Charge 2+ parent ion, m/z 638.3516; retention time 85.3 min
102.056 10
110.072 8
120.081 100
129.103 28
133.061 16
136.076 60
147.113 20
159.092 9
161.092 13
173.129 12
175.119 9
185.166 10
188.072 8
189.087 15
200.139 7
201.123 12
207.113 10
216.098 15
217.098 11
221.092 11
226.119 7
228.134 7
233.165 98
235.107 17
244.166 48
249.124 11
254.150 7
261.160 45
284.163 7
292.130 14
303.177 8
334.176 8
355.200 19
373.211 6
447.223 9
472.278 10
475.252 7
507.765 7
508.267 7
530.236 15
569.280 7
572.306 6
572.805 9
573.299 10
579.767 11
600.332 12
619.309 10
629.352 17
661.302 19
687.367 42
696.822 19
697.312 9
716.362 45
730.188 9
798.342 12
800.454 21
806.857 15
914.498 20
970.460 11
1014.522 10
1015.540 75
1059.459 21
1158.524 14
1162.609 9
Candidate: LFTNLSQVEPK - near certain
Modifications: none
Molecular formula: C58H94N14O18
Monoisotopic mass: 1274.6871 Da
Precursor error: +1.2 ppm
Share of listed intensity explained: 58%
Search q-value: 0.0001
Source protein: AP-3 complex subunit delta (APL5, Q08951)
Protein's organism: Saccharomyces cerevisiae
Measured neutral mass: 1274.689 Da
Order taken from the database: none
Fragment annotation: 102.06 -> immonium E; 120.08 -> immonium F; 129.10 -> y1-H2O; 147.11 -> y1; 173.13 -> internal LS-CO; 200.14 -> internal NL-CO; 201.12 -> internal LS; 216.10 -> internal TN; 228.13 -> internal NL; 233.17 -> a2; 244.17 -> y2; 249.12 -> internal FT; 261.16 -> b2; 355.20 -> y3-H2O; 373.21 -> y3; 472.28 -> y4; 508.27 -> y9²⁺; 572.31 -> b5-NH3; 572.81 -> y10-H2O²⁺; 573.30 -> y10-NH3²⁺; 600.33 -> y5; 629.35 -> precursor-H2O²⁺; 687.37 -> y6; 800.45 -> y7; 914.50 -> y8; 1014.52 -> b9-H2O; 1015.54 -> y9; 1162.61 -> y10

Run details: The sample was prepared from Saccharomyces cerevisiae. Recorded for this sample: treatment: anti-FLAG pull-down (bait Xrn1-FLAG); extract: SDS-PAGE in-gel tryptic digest. Protease used: trypsin. Mass spectrometer: Q Exactive. Fragmentation method: HCD.